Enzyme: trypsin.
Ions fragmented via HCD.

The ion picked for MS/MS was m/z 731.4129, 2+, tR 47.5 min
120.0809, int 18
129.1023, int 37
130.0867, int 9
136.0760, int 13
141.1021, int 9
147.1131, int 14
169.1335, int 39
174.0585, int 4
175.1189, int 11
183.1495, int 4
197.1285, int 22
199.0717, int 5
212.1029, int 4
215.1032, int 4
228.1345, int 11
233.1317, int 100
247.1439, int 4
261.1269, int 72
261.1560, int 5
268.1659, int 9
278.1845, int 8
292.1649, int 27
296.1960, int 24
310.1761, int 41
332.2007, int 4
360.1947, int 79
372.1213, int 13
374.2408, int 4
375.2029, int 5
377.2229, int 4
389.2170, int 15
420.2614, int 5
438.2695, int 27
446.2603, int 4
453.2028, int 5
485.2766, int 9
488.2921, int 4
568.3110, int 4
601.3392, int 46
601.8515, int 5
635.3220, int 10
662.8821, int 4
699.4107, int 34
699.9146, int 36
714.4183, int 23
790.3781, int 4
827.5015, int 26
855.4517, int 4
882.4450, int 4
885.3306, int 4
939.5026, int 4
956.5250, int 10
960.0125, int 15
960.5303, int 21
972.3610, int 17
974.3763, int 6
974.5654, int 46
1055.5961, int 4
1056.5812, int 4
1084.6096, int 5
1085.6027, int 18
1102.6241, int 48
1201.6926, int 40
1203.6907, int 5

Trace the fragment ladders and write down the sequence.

The precursor, m/z 731.4129 with charge state 2+, has neutral mass 1460.811 Da.

Start at 19.018 (water plus a proton) and follow the y series from the C-terminus:
y1 147.1131: +128.0953 = K
y2 310.1761: +163.0630 = Y
y3 438.2695: +128.0934 = K
y4 601.3392: +163.0697 = Y
y5 714.4183: +113.0791 = L/I
y6 827.5015: +113.0832 = L/I
y7 974.5654: +147.0639 = F
y8 1102.6241: +128.0587 = Q
y9 1201.6926: +99.0685 = V
MH+ minus the last y ion: 260.13 = tentatively L/I + M(+15.99), or P + Y, order unknown

b ions in order from the N-terminus, measured from a proton (1.007):
b2 261.1269: +260.1196 = tentatively L/I + M(+15.99), or P + Y, order unknown
b3 360.1947: +99.0678 = V
b5 635.3220: +275.1273 = tentatively F + Q, or K + M(+15.99), order unknown

The steps fix [260.1196 Da]VQFLLYKYK, where a mass stands for residues that they leave open. Leu and Ile weigh the same, so both are written L.

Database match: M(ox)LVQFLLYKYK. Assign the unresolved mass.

The gap of 260.1196 is M(ox)L, calculated 260.119.
The whole peptide comes to 1460.810 Da, against 1460.811 measured.

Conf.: 99%
Fragment matches: 147.1131: y1 | 310.1761: y2 | 438.2695: y3 | 601.3392: y4 | 714.4183: y5 | 827.5015: y6 | 974.5654: y7 | 1102.6241: y8 | 1201.6926: y9 | 261.1269: b2 | 360.1947: b3 | 635.3220: b5 | 129.1023: y1-H2O | 130.0867: y1-NH3 | 292.1649: y2-H2O | 420.2614: y3-H2O | 1085.6027: y8-NH3 | 197.1285: b2-CH4SO | 296.1960: b3-CH4SO | 568.3110: b9-NH3(2+) | 233.1317: a2 | 332.2007: a3 | 699.4107: precursor-CH4SO(2+) | 228.1345: internal-VQ | 374.2408: internal-FLL | 375.2029: internal-VQF | 389.2170: internal-QFL | 120.0809: immonium F | 136.0760: immonium Y | 699.9146: precursor-CH4SO(2+)+i